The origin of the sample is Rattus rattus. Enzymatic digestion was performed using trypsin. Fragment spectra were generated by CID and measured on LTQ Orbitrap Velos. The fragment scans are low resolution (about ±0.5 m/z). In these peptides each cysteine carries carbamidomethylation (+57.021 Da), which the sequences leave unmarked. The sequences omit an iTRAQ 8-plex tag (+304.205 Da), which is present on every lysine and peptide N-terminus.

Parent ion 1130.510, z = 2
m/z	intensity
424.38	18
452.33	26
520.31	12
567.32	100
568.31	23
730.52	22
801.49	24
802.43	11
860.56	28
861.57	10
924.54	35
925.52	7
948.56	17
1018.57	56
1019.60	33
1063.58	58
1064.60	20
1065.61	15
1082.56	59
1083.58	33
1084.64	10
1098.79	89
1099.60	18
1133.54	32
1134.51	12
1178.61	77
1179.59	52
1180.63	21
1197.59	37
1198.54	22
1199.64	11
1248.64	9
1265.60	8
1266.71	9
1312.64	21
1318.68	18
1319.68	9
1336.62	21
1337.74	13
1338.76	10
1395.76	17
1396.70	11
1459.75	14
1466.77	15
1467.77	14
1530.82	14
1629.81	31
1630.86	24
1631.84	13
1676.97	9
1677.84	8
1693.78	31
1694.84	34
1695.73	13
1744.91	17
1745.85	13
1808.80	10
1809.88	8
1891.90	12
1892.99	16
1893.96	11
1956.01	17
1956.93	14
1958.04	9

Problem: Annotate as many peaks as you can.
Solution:
mz,ion
924.54,y7
1082.56,y9
1197.59,y10
1312.64,y11
1459.75,y12
1693.78,y14
1808.80,y15
452.33,b1
567.32,b2
801.49,b4
948.56,b5
1063.58,b6
1178.61,b7
1265.60,b8
1336.62,b9
1318.68,b9-H2O
424.38,a1
730.52,b3 or y12^2
1530.82,y13 or b11-NH3
568.31,b2 iso1
802.43,b4 iso1
925.52,y7 iso1
1083.58,y9 iso1
1179.59,b7 iso1
1198.54,y10 iso1
1319.68,b9-H2O iso1
1337.74,b9 iso1
1694.84,y14 iso1
1809.88,y15 iso1

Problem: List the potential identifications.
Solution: FDYAFDDSAPNEM(+15.99)VYR
P(correct): 99%
Alternatives: none found

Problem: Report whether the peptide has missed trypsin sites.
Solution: The peptide contains none.